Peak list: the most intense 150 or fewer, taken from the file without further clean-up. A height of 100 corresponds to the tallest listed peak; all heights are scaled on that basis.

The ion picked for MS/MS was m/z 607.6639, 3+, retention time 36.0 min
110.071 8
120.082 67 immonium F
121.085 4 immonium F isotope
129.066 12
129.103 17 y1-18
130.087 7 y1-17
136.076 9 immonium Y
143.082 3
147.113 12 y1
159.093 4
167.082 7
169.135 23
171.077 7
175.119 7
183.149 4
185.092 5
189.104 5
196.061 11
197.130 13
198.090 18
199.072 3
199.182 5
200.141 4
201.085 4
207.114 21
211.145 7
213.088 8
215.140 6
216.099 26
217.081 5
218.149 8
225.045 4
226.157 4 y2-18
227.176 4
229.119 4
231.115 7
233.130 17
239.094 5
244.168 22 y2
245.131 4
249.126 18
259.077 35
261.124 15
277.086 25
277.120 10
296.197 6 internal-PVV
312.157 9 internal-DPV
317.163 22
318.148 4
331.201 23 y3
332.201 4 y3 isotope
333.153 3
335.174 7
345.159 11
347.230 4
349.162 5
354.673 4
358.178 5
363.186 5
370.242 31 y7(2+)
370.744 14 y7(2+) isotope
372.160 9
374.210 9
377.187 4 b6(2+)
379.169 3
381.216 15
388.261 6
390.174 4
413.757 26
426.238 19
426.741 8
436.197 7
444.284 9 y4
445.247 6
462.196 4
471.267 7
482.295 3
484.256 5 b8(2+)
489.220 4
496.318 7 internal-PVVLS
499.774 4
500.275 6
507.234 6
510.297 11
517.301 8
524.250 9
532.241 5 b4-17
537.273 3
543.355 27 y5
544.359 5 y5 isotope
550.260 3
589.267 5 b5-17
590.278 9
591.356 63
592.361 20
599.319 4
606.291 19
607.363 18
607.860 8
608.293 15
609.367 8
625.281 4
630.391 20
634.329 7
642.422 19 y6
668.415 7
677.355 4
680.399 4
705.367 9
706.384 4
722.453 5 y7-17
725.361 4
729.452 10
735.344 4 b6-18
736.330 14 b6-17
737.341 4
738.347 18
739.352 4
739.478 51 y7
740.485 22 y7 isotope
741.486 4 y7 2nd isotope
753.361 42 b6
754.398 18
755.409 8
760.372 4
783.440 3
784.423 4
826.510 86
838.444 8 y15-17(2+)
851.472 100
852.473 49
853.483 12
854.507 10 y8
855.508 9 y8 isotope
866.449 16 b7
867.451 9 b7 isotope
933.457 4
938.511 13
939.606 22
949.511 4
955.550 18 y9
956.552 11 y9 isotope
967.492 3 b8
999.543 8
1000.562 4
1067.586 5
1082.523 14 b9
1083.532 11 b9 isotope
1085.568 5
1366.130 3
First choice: KYEQGFITDPVVLSPK
How sure: 99%
Chemical formula: C85H133N19O25; Monoisotopic mass: 1819.9720 Da; Mass error: -1.2 ppm; Backbone bonds with an ion: 10 of 15; Species: Mus musculus; Measured neutral mass: 1819.970 Da

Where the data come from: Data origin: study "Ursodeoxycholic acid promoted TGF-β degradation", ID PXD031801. Taxonomy: Mus musculus. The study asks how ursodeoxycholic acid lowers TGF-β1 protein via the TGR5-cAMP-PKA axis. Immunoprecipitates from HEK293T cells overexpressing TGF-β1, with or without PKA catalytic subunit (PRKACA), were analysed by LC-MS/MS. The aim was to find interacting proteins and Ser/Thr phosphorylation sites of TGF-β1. The sample: strain: HEK293T; material: immunoprecipitate from cells. Proteins were cut into peptides with trypsin. The instrument in this experiment was Orbitrap Fusion Lumos; ions were fragmented by HCD.